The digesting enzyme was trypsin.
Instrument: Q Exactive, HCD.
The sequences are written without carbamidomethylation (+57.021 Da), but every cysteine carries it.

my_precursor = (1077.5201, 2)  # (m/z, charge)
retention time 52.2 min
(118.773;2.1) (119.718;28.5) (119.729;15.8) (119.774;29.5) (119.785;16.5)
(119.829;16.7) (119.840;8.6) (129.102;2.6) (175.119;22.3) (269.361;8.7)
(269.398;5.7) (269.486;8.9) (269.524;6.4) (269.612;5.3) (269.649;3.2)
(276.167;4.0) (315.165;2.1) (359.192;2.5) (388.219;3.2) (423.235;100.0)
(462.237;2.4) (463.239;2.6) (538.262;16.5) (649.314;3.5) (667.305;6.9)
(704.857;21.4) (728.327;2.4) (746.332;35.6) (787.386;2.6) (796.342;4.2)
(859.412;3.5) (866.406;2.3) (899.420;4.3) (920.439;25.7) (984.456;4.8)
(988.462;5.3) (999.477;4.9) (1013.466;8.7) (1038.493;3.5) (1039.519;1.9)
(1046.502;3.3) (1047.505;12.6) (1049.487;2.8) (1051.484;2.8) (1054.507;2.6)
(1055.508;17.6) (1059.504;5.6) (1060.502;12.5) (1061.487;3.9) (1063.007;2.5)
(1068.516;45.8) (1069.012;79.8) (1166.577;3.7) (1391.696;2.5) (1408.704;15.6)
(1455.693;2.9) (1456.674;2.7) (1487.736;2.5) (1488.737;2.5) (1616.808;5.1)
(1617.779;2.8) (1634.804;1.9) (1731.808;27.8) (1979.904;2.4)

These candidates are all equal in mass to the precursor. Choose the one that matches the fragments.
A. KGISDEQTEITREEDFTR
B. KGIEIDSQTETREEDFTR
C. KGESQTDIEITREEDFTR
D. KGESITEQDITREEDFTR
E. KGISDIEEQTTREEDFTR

The peptide is KGESQTDIEITREEDFTR (C). Per candidate, the matched b and y ions number 15 for A, 12 for B, 19 for C, 16 for D and 12 for E.

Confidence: very strong, 99%
Ion assignments: y1 175.119, y2 276.167, b3 315.165, y3 423.235, y4 538.262, y5 667.305, y11²⁺ 704.857, b7-H2O 728.327, b7 746.332, y6 796.342, b8 859.412, b15²⁺ 866.406, y15²⁺ 920.439, b9 988.462, y17²⁺ 1013.466, prec-H2O²⁺ 1068.516, prec-NH3²⁺ 1069.012, y9 1166.577, y11-NH3 1391.696, y11 1408.704, b13 1487.736, b13+i 1488.737, b15 1731.808, b17 1979.904